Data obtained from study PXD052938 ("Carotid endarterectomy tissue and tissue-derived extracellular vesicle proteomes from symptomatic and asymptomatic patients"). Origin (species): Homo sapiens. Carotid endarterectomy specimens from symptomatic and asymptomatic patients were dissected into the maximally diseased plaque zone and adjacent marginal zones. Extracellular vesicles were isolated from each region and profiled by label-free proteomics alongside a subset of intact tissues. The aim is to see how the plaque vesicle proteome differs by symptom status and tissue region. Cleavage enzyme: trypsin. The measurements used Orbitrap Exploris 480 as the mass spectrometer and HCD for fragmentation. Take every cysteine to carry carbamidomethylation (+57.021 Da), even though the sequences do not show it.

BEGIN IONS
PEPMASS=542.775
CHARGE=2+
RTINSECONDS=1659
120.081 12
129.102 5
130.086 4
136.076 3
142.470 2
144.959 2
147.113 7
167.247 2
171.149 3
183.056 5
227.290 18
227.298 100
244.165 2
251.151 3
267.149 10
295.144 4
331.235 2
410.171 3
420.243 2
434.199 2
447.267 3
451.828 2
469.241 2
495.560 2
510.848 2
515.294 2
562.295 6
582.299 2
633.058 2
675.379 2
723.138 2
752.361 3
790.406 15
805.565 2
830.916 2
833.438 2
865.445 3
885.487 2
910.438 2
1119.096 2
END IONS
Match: FFDIDSGRK
Est. probability: 0.99
Mods: none
Chemical formula: C49H73N13O15
Intensity explained: 29%
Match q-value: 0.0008
Protein match: Plasma membrane calcium-transporting ATPase 4 (ATP2B4, P23634)
Taxon: Homo sapiens
Observed mass: 1083.535 Da
Order not shown by the fragments: S6-R8
Peak annotations: {"120.081": "immonium F", "129.102": "y_1-H2O", "130.086": "y_1-NH3", "147.113": "y_1", "267.149": "a_2", "295.144": "b_2", "410.171": "b_3", "447.267": "y_4", "469.241": "y_8++", "562.295": "y_5", "675.379": "y_6", "790.406": "y_7"}